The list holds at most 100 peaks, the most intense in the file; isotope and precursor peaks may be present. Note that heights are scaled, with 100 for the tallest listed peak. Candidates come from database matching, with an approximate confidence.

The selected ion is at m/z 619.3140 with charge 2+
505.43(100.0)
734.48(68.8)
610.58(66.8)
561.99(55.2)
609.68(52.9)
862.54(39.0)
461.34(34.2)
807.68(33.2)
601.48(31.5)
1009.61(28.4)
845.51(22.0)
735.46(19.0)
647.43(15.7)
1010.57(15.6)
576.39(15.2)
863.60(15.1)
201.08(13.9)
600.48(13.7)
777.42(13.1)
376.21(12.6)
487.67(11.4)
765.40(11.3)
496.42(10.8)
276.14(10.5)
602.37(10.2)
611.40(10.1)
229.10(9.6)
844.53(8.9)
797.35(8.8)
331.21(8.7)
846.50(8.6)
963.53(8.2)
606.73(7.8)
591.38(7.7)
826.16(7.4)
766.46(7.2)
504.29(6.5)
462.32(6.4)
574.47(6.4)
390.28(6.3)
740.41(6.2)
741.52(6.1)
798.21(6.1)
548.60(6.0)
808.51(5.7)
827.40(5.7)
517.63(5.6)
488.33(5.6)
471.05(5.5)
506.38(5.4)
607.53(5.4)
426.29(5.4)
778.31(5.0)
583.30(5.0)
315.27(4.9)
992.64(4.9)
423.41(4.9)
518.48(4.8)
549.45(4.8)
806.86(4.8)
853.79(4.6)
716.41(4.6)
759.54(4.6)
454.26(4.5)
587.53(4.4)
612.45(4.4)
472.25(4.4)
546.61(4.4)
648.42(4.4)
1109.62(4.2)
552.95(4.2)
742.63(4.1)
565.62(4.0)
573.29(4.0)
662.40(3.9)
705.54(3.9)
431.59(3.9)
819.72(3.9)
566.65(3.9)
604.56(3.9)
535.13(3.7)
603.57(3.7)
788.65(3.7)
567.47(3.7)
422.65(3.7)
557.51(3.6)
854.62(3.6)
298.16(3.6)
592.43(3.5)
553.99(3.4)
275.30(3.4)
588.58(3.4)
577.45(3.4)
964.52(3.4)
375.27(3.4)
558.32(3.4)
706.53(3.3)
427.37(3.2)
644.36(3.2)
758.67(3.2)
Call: DLFQSADWKK - 99%
Modified residues: none | Mass error: -0.4 ppm | Intensity explained: 58% | Residues whose order the peaks leave open: none
Fragment matches:
- 201.08: a2
- 229.10: b2
- 275.30: y2
- 376.21: b3
- 461.34: y3
- 462.32: y3 isotope
- 496.42: y8-H2O 2+
- 504.29: b4
- 505.43: y8 2+
- 561.99: y9 2+
- 573.29: b5-H2O
- 576.39: y4
- 577.45: y4 isotope
- 591.38: b5
- 592.43: b5 isotope
- 610.58: precursor-H2O 2+
- 644.36: b6-H2O
- 647.43: y5
- 648.42: y5 isotope
- 662.40: b6
- 716.41: y6-H2O
- 734.48: y6
- 735.46: y6 isotope
- 777.42: b7
- 778.31: b7 isotope
- 844.53: y7-H2O
- 845.51: y7-NH3
- 846.50: y7-NH3 isotope
- 862.54: y7
- 863.60: y7 isotope
- 963.53: b8
- 964.52: b8 isotope
- 1009.61: y8
- 1010.57: y8 isotope

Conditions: Conditions of this sample: run type: fraction series; organism: Methanosaeta and Candidatus Velamenicoccus archaeovorus (enrichment culture); material: cells; medium: methanogenic medium with limonene as carbon source; fraction: gel slice 10. Proteins were digested with trypsin. Spectra from LTQ Orbitrap Velos, fragmentation method CID. The fragment scans are low resolution (about ±0.5 m/z).